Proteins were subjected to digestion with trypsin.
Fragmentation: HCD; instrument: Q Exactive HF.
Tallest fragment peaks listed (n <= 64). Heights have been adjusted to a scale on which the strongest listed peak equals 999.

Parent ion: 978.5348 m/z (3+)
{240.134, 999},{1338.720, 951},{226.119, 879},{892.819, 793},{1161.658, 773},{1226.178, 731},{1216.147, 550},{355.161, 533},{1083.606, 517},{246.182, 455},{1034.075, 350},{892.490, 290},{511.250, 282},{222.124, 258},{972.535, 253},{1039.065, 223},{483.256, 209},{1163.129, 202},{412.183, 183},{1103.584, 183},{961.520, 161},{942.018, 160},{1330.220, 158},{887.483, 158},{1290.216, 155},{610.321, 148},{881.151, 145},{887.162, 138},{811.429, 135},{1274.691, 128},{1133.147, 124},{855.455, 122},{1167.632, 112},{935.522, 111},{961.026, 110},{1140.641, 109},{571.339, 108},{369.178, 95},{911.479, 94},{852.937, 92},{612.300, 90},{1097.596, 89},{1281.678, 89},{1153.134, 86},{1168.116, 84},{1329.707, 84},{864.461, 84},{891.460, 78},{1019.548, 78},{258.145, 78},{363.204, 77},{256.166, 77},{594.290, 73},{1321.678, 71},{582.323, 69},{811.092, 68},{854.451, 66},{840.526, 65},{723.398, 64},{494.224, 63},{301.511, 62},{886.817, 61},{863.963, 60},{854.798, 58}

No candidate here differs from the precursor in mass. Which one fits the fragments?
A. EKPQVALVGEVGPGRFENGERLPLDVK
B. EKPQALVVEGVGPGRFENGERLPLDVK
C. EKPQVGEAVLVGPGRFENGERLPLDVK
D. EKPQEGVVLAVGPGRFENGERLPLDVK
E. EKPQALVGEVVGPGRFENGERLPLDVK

D. The number of matched b and y ions is 13 for A, 12 for B, 14 for C, 17 for D and 12 for E.

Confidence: very high
Fragment assignments:
ion	m/z
PQ internal	226.119
b2-H2O	240.134
y2	246.182
GVV internal	256.166
b2	258.145
PQE internal	355.161
PQEG internal	412.183
b4	483.256
PQEGV internal	511.250
y5	571.339
b5-H2O	594.290
PQEGVV internal	610.321
b5	612.300
y7	840.526
y15-NH3++	855.455
y15++	863.963
y15++ isotope	864.461
y16++	892.490
y25+++	892.819
y26+++	935.522
y17++	942.018
precursor-H2O+++	972.535
y19++	1034.075
y20++	1083.606
y21++	1133.147
y10	1140.641
y22-NH3++	1153.134
y22++	1161.658
y23++	1226.178
y24-NH3++	1281.678
y24++	1290.216
y25-H2O++	1329.707
y25-NH3++	1330.220
y25++	1338.720